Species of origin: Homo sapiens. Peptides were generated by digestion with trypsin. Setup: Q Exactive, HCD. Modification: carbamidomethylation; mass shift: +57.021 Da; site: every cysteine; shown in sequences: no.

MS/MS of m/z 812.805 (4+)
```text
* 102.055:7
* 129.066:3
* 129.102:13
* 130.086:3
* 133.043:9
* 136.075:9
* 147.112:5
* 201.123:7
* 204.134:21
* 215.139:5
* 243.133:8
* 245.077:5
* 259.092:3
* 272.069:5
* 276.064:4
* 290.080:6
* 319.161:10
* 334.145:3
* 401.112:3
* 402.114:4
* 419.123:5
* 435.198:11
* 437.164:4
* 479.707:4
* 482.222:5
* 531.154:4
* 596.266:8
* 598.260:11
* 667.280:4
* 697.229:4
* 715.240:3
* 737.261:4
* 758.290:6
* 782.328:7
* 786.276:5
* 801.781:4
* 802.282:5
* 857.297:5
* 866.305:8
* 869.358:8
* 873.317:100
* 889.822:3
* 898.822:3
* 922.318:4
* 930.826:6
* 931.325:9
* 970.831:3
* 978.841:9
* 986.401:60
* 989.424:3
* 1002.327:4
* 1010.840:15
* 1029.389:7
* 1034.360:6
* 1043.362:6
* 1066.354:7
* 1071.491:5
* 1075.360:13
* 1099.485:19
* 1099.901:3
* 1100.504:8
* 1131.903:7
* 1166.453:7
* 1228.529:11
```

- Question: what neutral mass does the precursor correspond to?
  Neutral mass: 3247.191 Da; formula: (m/z − 1.00728) × 4.

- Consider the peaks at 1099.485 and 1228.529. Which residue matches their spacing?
  Between the peaks lies a gap of 129.044, matching glutamate (E), for which the residue mass is 129.043.

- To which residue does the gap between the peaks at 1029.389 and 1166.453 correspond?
  Gap of 137.064 observed, consistent with residue mass 137.059 for histidine (H).

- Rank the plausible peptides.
  RYDYCDILECEEECM[+15.9949]HCSGENYDGK
Estimated probability: 0.99

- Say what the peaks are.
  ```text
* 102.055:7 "imm(E)"
* 129.066:3 "?"
* 129.102:13 "y1-H2O"
* 130.086:3 "y1-NH3"
* 133.043:9 "imm(C(cam))"
* 136.075:9 "imm(Y)"
* 147.112:5 "y1"
* 201.123:7 "?"
* 204.134:21 "y2"
* 215.139:5 "internal-LE-CO"
* 243.133:8 "internal-LE"
* 245.077:5 "?"
* 259.092:3 "internal-EE"
* 272.069:5 "internal-EC-H2O"
* 276.064:4 "internal-CD"
* 290.080:6 "internal-EC"
* 319.161:10 "y3"
* 334.145:3 "?"
* 401.112:3 "internal-ECE-H2O"
* 402.114:4 "?"
* 419.123:5 "internal-ECE"
* 435.198:11 "b3"
* 437.164:4 "b6++"
* 479.707:4 "?"
* 482.222:5 "y4"
* 531.154:4 "?"
* 596.266:8 "y5"
* 598.260:11 "b4"
* 667.280:4 "?"
* 697.229:4 "?"
* 715.240:3 "?"
* 737.261:4 "y12++"
* 758.290:6 "b5"
* 782.328:7 "y7"
* 786.276:5 "?"
* 801.781:4 "y13++"
* 802.282:5 "y13++ M+1"
* 857.297:5 "y14-H2O++"
* 866.305:8 "y14++"
* 869.358:8 "y8"
* 873.317:100 "b6"
* 889.822:3 "?"
* 898.822:3 "y15-CH4SO++"
* 922.318:4 "y15-NH3++"
* 930.826:6 "y15++"
* 931.325:9 "y15++ M+1"
* 970.831:3 "?"
* 978.841:9 "y16-CH4SO++"
* 986.401:60 "b7"
* 989.424:3 "?"
* 1002.327:4 "y16-NH3++"
* 1010.840:15 "y16++"
* 1029.389:7 "y9"
* 1034.360:6 "?"
* 1043.362:6 "y17-CH4SO++"
* 1066.354:7 "y17-H2O++"
* 1071.491:5 "a8"
* 1075.360:13 "y17++"
* 1099.485:19 "b8"
* 1099.901:3 "y18-CH4SO++"
* 1100.504:8 "?"
* 1131.903:7 "y18++"
* 1166.453:7 "y10"
* 1228.529:11 "b9"
```

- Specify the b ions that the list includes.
  b3, b4, b5, b6, b7, b8 and b9.

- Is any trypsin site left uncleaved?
  No cut occurred after R1, so the count is 1.

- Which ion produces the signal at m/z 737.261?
  m/z 737.261, ion y12++, the last 12 residues (CMHCSGENYDGK), charge 2+.

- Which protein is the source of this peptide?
  Plasminogen (PLG, P00747), residues 172 to 196.